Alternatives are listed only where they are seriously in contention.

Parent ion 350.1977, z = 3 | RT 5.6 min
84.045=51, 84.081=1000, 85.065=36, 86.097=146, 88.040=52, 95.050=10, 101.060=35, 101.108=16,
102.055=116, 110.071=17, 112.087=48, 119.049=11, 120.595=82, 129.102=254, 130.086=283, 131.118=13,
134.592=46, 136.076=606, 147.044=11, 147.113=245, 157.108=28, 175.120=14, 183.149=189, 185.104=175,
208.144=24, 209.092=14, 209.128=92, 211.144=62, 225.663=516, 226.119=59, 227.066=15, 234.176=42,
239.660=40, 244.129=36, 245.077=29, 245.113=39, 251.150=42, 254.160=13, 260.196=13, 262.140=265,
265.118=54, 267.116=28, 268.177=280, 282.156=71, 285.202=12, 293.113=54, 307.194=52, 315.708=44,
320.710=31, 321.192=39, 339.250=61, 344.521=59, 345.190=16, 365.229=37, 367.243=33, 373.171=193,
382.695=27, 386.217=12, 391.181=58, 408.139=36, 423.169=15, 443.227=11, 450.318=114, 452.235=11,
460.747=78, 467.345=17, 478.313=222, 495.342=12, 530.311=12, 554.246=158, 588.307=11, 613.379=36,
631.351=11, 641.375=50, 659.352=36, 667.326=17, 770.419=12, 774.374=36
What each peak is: 84.045 immonium E-H2O; 84.081 immonium K-NH3; 86.097 immonium L/I; 88.040 immonium D; 101.108 a1; 102.055 immonium E; 112.087 immonium R-NH3; 129.102 y1-H2O; 130.086 y1-NH3; 134.592 b2-NH3++; 136.076 immonium Y; 147.113 y1; 183.149 int PI-CO; 211.144 int PI; 227.066 int ED-H2O; 239.660 b4-NH3++; 244.129 y2-H2O; 245.077 int ED; 245.113 y2-NH3; 254.160 int RP; 262.140 y2; 265.118 int YE-CO; 268.177 b2-NH3; 285.202 b2; 293.113 int YE; 321.192 b5-NH3++; 344.521 parent-NH3+++; 365.229 b3-NH3; 367.243 int RPI; 373.171 y3-H2O; 382.695 y6++; 391.181 y3; 408.139 int YED; 443.227 b7-NH3++; 452.235 y7-NH3++; 460.747 y7++; 467.345 a4; 478.313 b4-NH3; 495.342 b4; 530.311 int RPIY; 554.246 y4; 641.375 b5-NH3; 667.326 y5; 770.419 b6-NH3
Sequences that fit:
1. KRPIYEDK - 0.99
Molecular formula: C47H77N13O14 | Calculated monoisotopic mass: 1047.5713 Da | Precursor mass error: -0.0 ppm | Intensity explained: 74% | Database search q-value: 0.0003 | Protein: Eukaryotic translation initiation factor 5B (EIF5B, O60841) | Residues: 442-449 | Protein's organism: Homo sapiens | Precursor neutral mass: 1047.571 Da | Stretches of unproven order: none

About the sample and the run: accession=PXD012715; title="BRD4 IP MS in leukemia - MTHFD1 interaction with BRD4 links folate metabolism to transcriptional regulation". Origin (species): Homo sapiens. Sample details: material: nuclear extract of leukemia cells; treatment: IgG control pull-down; extract: BRD4 immunopurification, on-bead digest. The proteins had been digested by trypsin. Which instrument and fragmentation? Q Exactive and HCD.